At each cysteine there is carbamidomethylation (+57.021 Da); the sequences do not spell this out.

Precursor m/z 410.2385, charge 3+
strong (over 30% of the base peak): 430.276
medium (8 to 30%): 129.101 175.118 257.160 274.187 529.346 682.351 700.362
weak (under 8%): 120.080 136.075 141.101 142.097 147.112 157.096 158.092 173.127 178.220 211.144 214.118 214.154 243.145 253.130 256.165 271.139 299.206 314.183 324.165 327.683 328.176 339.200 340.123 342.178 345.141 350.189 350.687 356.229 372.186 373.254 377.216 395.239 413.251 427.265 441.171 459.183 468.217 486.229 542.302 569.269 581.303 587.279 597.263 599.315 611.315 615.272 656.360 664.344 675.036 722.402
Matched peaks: 129.101 [int VG-CO]; 157.096 [int VG]; 158.092 [y1-NH3]; 175.118 [y1]; 256.165 [int VGV]; 257.160 [y2-NH3]; 274.187 [y2]; 314.183 [int K(gg)A]; 339.200 [b2-NH3]; 345.141 [int AGDT]; 350.687 [b6 2+]; 356.229 [b2]; 373.254 [y3]; 413.251 [y4-NH3]; 427.265 [b3]; 430.276 [y4]; 486.229 [int K(gg)AGD]; 529.346 [y5]; 581.303 [b5-H2O]; 599.315 [b5]; 682.351 [b6-H2O]; 700.362 [b6]
Top candidate: LK(gg)AGDTVGVVR 0.99
Formula: C52H93N17O17
Error: +0.1 ppm
Share of listed intensity explained: 75%
Cleavages seen: 8 of 10
From protein: Neuralized-like protein 4 (NEURL4, Q96JN8)
Observed mass: 1227.694 Da
Order not shown by the fragments: L1-K2, G4-D5

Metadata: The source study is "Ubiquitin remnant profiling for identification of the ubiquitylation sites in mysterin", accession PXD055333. Taxon: Homo sapiens. Sample details: strain: HEK293T; material: cells; genotype: mysterin RING finger mutant (H4014N) overexpression; extract: K-ε-GG ubiquitin remnant peptide enrichment. Protease used: trypsin. The mass spectrometer used was Orbitrap Fusion Lumos, with HCD as the fragmentation method.